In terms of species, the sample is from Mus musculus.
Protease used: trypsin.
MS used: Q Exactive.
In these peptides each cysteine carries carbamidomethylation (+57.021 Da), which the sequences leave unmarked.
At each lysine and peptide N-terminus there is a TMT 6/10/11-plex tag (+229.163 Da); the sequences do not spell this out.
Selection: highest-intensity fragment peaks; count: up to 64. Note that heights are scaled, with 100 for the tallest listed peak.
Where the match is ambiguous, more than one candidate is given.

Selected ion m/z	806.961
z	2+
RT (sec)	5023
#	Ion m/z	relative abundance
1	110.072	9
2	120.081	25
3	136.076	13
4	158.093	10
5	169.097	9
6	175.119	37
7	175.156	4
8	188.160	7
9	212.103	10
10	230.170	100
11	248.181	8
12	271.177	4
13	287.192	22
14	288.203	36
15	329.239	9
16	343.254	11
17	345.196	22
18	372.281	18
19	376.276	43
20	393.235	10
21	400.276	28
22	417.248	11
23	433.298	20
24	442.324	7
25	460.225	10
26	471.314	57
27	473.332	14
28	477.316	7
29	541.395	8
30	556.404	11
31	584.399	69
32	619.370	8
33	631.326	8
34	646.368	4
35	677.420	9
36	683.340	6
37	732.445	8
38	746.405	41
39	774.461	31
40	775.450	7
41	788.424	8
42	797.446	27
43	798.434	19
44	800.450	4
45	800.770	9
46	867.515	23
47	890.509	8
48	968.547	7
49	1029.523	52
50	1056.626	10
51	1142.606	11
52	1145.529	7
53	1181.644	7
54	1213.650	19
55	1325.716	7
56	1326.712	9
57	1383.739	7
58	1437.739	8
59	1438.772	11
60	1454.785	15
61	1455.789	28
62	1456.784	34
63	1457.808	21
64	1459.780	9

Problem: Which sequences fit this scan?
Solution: GIALPADTVEELR (prob. 99%)

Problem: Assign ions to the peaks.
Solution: 230.170 = intact tag; 584.399 = b4; 471.314 = b3; 1029.523 = y9; 746.405 = y6; 175.119 = y1; 288.203 = y2; 400.276 = b2; 867.515 = b7; 287.192 = b1; 1213.650 = y11; 372.281 = a2; 1142.606 = y10; 417.248 = y3; 556.404 = a4; 158.093 = y1-NH3; 1326.712 = b11 13C; 169.097 = internal PA; 1325.716 = b11; 271.177 = y2-NH3

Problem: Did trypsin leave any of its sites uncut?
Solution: No missed cleavages.

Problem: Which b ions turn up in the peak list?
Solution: b1, b2, b3, b4, b7 and b11.

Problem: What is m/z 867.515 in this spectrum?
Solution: Peak at m/z 867.515, assigned b7: the first 7 residues (GIALPAD), charge 1+.